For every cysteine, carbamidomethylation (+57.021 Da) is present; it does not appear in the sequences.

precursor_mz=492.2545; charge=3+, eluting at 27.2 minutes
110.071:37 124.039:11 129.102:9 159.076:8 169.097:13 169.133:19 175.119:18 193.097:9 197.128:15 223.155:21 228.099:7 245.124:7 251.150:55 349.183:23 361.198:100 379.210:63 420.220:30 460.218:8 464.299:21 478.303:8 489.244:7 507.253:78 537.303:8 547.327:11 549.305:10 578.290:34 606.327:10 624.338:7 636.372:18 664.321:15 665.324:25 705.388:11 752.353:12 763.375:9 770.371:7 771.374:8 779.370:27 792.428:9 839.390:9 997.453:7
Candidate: VPPALSASSSASASSR (prob. 99%)
PTMs: none | Molecular formula: C60H103N19O24 | Monoisotopic mass: 1473.7423 Da | Precursor mass error: -0.5 ppm | Intensity explained: 46% | Backbone bonds with an ion: 10 of 15 | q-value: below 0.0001 | Protein: Ribosomal L1p/L10e family protein (TGME49_314750, A0A125YLK2) | Protein positions: 54-69 | Order not shown by the fragments: V1-P2, P3-L5, S6-A7
Marked peaks:
110.071 37 n/a
124.039 11 n/a
129.102 9 n/a
159.076 8 int. SA
169.097 13 int. PA
169.133 19 a2
175.119 18 y1
193.097 9 n/a
197.128 15 b2
223.155 21 n/a
228.099 7 n/a
245.124 7 y2-NH3
251.150 55 n/a
349.183 23 y3
361.198 100 n/a
379.210 63 n/a
420.220 30 y4
460.218 8 n/a
464.299 21 n/a
478.303 8 b5
489.244 7 y5-H2O
507.253 78 y5
537.303 8 int. PPALSA
547.327 11 b6-H2O
549.305 10 n/a
578.290 34 y6
606.327 10 n/a
624.338 7 n/a
636.372 18 b7
664.321 15 n/a
665.324 25 y7
705.388 11 b8-H2O
752.353 12 y8
763.375 9 n/a
770.371 7 n/a
771.374 8 n/a
779.370 27 n/a
792.428 9 b9-H2O
839.390 9 y9
997.453 7 y11

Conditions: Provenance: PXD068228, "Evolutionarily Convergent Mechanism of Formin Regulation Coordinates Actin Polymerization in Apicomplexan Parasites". The sample material stems from Toxoplasma gondii ME49. Conditions of this sample: strain: ME49; extract: in-gel tryptic digest. Digestion protease: trypsin. The mass spectrometer was Orbitrap Eclipse.